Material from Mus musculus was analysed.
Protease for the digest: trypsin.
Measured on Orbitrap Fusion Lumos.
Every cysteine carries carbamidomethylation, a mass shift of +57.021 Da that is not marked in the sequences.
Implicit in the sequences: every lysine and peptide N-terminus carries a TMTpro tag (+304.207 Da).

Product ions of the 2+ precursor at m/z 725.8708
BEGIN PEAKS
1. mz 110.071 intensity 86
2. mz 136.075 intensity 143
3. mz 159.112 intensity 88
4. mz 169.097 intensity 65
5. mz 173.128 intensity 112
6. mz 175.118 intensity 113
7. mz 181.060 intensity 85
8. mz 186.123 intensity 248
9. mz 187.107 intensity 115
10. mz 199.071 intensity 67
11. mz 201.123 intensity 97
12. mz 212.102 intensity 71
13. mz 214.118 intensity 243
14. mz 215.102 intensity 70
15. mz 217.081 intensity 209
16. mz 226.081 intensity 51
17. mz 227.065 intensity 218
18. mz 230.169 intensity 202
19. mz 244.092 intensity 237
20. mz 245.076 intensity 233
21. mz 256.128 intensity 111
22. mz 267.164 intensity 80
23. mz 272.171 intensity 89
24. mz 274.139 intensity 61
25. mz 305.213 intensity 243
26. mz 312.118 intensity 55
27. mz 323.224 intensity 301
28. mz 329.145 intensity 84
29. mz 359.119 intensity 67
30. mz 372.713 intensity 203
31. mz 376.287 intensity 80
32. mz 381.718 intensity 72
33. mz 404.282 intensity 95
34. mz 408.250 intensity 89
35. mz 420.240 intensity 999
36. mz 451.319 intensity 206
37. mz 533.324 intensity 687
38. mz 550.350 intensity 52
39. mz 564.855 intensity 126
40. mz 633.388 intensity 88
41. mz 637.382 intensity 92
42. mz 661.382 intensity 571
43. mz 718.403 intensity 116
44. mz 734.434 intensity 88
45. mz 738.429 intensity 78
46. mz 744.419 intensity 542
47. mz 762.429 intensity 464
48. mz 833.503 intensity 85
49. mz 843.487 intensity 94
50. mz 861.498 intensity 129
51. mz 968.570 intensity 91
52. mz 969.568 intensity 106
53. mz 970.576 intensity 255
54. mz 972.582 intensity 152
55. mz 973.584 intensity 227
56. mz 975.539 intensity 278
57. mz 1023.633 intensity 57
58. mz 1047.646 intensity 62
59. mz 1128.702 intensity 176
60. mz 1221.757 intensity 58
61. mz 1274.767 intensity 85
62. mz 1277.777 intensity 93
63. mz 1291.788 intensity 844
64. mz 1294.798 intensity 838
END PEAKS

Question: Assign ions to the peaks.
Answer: 420.24: b1 +N(+0.98), 533.32: b2 +L, 661.38: b3 +Q, 762.43: b4 +T, 861.50: b5 +V, 975.54: b6 +N, 244.09: y2-H2O, 245.08: y2-NH3, 359.12: y3-H2O, 744.42: b4-H2O, 843.49: b5-H2O, 633.39: a3, 734.43: a4, 833.50: a5, 329.15: internal NVD, 305.21: intact tag

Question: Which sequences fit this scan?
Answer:
#1 N(+0.98)LQTVNVDEN 99%

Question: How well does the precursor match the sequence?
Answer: m/z (calc) = 725.8709; error = -0.1 ppm.